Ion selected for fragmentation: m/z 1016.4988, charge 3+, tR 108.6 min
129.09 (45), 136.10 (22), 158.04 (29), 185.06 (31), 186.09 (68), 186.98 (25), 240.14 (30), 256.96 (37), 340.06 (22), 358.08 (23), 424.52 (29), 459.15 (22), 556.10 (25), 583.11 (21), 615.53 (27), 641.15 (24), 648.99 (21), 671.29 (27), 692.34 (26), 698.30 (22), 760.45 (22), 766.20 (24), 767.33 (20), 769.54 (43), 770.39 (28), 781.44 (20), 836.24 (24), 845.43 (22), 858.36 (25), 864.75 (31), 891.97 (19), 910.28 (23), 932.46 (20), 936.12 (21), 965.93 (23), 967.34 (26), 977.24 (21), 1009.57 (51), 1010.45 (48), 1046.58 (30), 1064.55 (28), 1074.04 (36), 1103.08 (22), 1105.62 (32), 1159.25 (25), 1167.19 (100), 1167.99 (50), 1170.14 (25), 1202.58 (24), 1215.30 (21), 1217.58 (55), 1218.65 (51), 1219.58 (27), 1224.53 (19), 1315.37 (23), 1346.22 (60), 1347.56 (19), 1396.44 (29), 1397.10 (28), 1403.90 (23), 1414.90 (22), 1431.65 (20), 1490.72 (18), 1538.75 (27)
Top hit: NAATEDLWESLEQASGKPIAAVMNSWTK
Assignment confidence: 90%
PTMs: none | Molecular formula: C133H207N35O45S | Theoretical neutral mass: 3046.4706 Da | Error: +1.3 ppm | Share of listed intensity explained: 39% | Protein's organism: Xenopus laevis | Order not fixed by the main ion series: N1-A2, E5-L7, L11-E12, Q13-K17, P18-V22, M23-K28
Peaks accounted for:
129.09  y1-H2O or b3 2+
158.04  a2
186.09  b2
240.14  b3-NH3
256.96  b3
340.06  b4-H2O
358.08  b4
459.15  a5
698.30  b7-NH3
766.20  y6
845.43  y16 2+
965.93  y18 2+
1009.57  y19 2+
1074.04  y20 2+
1167.19  y21 2+
1202.58  a11
1217.58  y11
1218.65  y11 isotope
1396.44  y25 2+
1431.65  y26 2+

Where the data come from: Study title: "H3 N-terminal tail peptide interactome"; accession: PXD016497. The sample material stems from Xenopus laevis. The sample: material: egg extract; extract: biotinylated H3.3 N-terminal tail peptide pull-down, streptavidin beads. enzyme=trypsin. MS2 spectra: HCD, acquired on Orbitrap Fusion. Low-resolution MS/MS; allow 0.5 m/z on fragment masses.